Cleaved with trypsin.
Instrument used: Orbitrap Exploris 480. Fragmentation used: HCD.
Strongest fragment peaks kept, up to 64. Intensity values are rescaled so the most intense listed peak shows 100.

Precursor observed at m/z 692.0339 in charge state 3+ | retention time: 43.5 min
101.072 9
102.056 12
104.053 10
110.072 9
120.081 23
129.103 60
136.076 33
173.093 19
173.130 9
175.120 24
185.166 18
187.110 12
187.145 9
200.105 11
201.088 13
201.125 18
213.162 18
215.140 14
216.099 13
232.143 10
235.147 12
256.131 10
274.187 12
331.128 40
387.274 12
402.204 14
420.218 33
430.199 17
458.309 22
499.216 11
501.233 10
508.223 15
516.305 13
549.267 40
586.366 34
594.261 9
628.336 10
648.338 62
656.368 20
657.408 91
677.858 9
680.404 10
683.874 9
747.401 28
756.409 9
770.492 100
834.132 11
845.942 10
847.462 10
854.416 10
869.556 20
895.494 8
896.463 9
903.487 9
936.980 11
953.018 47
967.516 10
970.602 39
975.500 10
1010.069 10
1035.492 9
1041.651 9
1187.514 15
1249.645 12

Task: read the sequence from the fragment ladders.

The 3+ precursor ion, m/z 692.0339, has neutral mass 2073.080 Da.

y ions read from the C-terminal end; the starting point is water plus a proton (19.018):
y1 175.120: +156.102 = R
y2 274.187: +99.067 = V
y3 387.274: +113.087 = L/I
y4 458.309: +71.035 = A
y5 586.366: +128.057 = Q
y6 657.408: +71.042 = A
y7 770.492: +113.084 = L/I
y8 869.556: +99.064 = V
y9 970.602: +101.046 = T
y10 1041.651: +71.049 = A
MH+ - last y ion: 1032.44 = residues left unassigned

b series, N-terminal end first, starting from the mass of a proton (1.007):
b2 216.099: +215.092 = a gap (could be N + T, or Q + S, in either order)
b3 331.128: +115.029 = D
b4 430.199: +99.071 = V
b5 501.233: +71.034 = A

The complement of y 1041.651 lies 532.21 from b 501.233: residues left unassigned

Combined: [gap 215.092]DVA[gap 532.21]ATVLAQALVR. These steps give only the mass of each gap. Leu and Ile weigh the same, so both are written L.

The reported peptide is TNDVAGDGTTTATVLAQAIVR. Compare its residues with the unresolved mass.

- TN: calculated 215.091, observed 215.092
- GDGTTT: calculated 532.213, observed 532.21
The peptide's calculated mass is 2073.070 Da.

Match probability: 99%
Assigned peaks: immonium Q 101.072; y1 175.120; b2 216.099; y2 274.187; b3 331.128; y3 387.274; b4 430.199; y4 458.309; b5 501.233; y5 586.366; y6 657.408; y7 770.492; y8 869.556; y9 970.602; y10 1041.651; b13-18 1187.514
Probable co-eluting peptide: VLAEKDPGKLPWGELGVDIVVESTGR (4+, m/z 691.88): b2 213.162; y2 232.143; y5 549.267; y6 648.338; b6 656.368; y7 747.401